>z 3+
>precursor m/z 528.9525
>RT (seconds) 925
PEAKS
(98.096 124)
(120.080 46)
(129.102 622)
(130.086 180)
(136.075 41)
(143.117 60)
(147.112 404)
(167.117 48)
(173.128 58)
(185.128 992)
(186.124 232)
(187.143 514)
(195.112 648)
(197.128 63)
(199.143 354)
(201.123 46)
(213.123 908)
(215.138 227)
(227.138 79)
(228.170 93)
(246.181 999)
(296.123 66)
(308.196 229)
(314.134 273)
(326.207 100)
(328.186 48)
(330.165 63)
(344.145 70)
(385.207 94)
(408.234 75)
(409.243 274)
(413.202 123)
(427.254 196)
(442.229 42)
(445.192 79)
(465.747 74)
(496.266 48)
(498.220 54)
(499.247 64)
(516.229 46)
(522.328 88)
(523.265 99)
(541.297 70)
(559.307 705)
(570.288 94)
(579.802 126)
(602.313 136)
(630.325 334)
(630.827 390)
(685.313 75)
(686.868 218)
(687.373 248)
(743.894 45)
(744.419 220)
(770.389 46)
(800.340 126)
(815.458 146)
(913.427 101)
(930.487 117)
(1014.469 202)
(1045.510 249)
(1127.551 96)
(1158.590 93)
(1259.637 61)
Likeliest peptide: (+26)-VSITLDDAGKPTDVK (0.85)
Mods: an acetaldehyde adduct on the N-terminus | Error: -3.1 ppm | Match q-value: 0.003 | Observed mass: 1583.836 Da | Order not fixed by the main ion series: V1-S2, G9-K10, P11-D13
Marked peaks: 147.11 [y1], 246.18 [y2], 559.31 [y5], 744.42 [y7], 815.46 [y8], 408.23 [y8²⁺], 930.49 [y9], 465.75 [y9²⁺], 1045.51 [y10], 523.27 [y10²⁺], 1158.59 [y11], 579.80 [y11²⁺], 1259.64 [y12], 630.33 [y12²⁺], 686.87 [y13²⁺], 213.12 [b2], 326.21 [b3], 427.25 [b4], 770.39 [b7], 129.10 [y1-H2O], 130.09 [y1-NH3], 228.17 [y2-H2O], 541.30 [y5-H2O], 195.11 [b2-H2O], 308.20 [b3-H2O], 409.24 [b4-H2O], 522.33 [b5-H2O], 98.10 [a1], 185.13 [a2], 173.13 [int. SI-CO], 186.12 [int. GK], 187.14 [int. IT-CO], 197.13 [int. IT-H2O], 201.12 [int. SI], 215.14 [int. IT], 296.12 [int. PTD-H2O], 314.13 [int. PTD], 330.17 [int. TLD], 344.15 [int. LDD], 413.20 [int. PTDV], 442.23 [int. KPTD], 445.19 [int. TLDD], 630.83 [y12²⁺ 13C], 687.37 [y13²⁺ 13C]

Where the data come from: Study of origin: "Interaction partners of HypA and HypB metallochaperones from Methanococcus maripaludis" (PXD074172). In terms of species, the sample is from Methanococcus maripaludis. Conditions of this sample: material: Strep-Tactin affinity-purified protein complexes. Cleaved with trypsin. Instrument for these spectra: Orbitrap Fusion Lumos.